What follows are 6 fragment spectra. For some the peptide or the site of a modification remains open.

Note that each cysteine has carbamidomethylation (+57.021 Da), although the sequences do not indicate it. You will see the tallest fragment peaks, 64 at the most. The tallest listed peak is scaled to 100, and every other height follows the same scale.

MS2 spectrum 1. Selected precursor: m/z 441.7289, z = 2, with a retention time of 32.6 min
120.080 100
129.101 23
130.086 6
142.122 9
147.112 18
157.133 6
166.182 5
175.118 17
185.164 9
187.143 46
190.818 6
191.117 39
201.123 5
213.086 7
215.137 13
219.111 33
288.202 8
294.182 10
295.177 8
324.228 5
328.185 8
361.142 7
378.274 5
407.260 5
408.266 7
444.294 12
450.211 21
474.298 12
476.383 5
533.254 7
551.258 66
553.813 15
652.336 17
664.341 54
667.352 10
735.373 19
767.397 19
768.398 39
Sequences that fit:
#1 FAITSMGR: 0.90
Organism: Caenorhabditis elegans
Peak annotations: 120.08 = immonium F | 175.12 = y1 | 187.14 = int. IT-28 | 191.12 = a2 | 215.14 = int. IT | 219.11 = b2 | 450.21 = y4 | 551.26 = y5 | 664.34 = y6 | 735.37 = y7

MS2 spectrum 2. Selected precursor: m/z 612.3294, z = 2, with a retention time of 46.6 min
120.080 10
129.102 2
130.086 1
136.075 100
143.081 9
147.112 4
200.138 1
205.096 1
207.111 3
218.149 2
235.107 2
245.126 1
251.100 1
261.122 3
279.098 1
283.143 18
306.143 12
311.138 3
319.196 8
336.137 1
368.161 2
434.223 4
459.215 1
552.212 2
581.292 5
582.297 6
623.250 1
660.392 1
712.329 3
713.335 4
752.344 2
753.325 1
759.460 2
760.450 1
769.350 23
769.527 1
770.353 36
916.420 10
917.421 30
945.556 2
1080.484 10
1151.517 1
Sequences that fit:
#1 YDSVVDALITK: 0.65
Peak annotations: 129.10 = y1-18 | 130.09 = y1-17 | 136.08 = immonium Y | 147.11 = y1 | 251.10 = a2 | 279.10 = b2 | 660.39 = y6 | 759.46 = y7 | 945.56 = y9

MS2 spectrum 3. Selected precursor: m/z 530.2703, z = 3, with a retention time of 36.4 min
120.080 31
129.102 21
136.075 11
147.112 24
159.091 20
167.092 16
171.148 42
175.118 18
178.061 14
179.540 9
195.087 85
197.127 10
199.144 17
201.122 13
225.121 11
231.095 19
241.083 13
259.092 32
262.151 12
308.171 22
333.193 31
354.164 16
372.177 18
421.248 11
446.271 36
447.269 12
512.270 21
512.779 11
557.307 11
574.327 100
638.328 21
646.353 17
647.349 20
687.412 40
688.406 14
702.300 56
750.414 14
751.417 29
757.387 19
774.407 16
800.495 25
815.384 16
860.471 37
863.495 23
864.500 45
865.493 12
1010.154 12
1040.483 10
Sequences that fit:
#1 TARDEELQEALWK: 0.95
Peak annotations: 129.10 = y1-18 | 147.11 = y1 | 159.09 = immonium W | 333.19 = y2 | 446.27 = y3 | 646.35 = y5 | 702.30 = b6 | 757.39 = y6-17 | 774.41 = y6 | 815.38 = b7

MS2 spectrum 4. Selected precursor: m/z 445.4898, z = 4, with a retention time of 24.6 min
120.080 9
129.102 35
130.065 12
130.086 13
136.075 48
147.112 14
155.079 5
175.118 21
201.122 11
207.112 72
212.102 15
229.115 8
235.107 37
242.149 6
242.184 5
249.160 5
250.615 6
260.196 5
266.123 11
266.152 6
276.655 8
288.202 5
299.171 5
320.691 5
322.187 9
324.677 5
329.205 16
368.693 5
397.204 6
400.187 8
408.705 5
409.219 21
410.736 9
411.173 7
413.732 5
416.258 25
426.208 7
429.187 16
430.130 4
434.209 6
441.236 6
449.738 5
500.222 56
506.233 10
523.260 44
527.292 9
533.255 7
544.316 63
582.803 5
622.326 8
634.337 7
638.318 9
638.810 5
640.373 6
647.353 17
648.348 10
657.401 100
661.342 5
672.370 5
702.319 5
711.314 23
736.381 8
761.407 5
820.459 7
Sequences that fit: no reliable match

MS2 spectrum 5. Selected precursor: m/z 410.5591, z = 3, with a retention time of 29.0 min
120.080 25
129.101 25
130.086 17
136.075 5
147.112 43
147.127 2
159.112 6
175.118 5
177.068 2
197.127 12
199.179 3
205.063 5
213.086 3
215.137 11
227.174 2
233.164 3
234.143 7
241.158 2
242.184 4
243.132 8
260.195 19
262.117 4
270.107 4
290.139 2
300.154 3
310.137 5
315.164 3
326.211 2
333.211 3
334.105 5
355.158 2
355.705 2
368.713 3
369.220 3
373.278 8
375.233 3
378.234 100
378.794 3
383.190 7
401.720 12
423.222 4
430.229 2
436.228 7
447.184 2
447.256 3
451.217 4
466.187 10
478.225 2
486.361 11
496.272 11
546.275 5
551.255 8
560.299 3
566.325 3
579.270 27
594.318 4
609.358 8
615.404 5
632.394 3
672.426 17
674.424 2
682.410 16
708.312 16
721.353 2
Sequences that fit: no reliable match

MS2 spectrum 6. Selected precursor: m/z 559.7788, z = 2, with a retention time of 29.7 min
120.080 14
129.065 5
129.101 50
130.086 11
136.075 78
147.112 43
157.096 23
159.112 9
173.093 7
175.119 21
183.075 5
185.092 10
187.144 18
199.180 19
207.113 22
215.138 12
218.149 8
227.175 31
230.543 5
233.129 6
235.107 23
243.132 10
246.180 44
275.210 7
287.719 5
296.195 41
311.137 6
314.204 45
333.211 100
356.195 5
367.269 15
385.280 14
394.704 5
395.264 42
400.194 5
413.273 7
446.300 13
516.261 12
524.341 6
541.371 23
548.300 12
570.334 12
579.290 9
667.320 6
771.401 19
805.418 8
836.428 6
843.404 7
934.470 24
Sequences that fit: unidentified

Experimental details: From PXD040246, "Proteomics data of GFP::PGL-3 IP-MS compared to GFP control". Source species: Caenorhabditis elegans. Immunoprecipitation-mass spectrometry was used to identify protein components of PGL granules in heat-stressed Caenorhabditis elegans embryos. GFP::PGL-3 was pulled down with GFP-Trap beads from extracts of embryos grown at 26 °C and compared with a GFP-only control pull-down. Experimental condition: material: embryos; treatment: heat stress (26 °C); extract: GFP-Trap immunoprecipitation. The proteins were cleaved with trypsin. How were the spectra acquired? On Orbitrap Exploris 480, using HCD.